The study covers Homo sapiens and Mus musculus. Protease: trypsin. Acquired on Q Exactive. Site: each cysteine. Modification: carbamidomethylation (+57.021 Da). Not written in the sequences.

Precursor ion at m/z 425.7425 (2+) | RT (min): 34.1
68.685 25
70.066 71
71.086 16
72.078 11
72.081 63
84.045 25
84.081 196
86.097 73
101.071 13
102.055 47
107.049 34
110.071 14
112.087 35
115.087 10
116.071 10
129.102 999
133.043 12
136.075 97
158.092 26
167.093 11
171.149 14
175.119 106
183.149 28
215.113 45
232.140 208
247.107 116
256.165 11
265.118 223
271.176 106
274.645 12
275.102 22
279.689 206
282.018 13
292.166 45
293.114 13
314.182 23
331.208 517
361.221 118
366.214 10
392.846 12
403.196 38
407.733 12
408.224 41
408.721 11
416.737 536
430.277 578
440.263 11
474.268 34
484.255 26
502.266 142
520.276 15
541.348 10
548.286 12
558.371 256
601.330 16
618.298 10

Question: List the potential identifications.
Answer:
#1 EYKVVGR (confidence 0.99)

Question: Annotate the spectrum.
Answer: 430.277 = y4, 416.737 = precursor-H2O^2+, 331.208 = y3, 558.371 = y5, 265.118 = a2, 232.140 = y2, 279.689 = y5^2+, 84.081 = immonium K-NH3, 502.266 = b4-H2O, 361.221 = y6^2+, 271.176 = y5-NH3^2+, 175.119 = y1, 136.075 = immonium Y, 72.081 = immonium V, 102.055 = a1, 215.113 = y2-NH3, 292.166 = int YK, 403.196 = b3-H2O, 112.087 = immonium R-NH3, 158.092 = y1-NH3, 84.045 = immonium E-H2O, 314.182 = y3-NH3, 275.102 = b2-H2O, 601.330 = b5-H2O, 520.276 = b4, 293.114 = b2, 256.165 = int VVG, 541.348 = y5-NH3

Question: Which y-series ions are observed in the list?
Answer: y1, y2, y3, y4, y5 and y6.

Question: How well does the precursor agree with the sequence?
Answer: Theoretical m/z 425.7427; mass error -0.5 ppm.

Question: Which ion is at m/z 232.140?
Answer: m/z 232.140 is due to y2, that is, the last 2 residues (GR), charge 1+.

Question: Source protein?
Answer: Large ribosomal subunit protein eL20 (RPL18A, Q02543, Homo sapiens), residues 9 to 15; number of other genes with the same peptide: 1.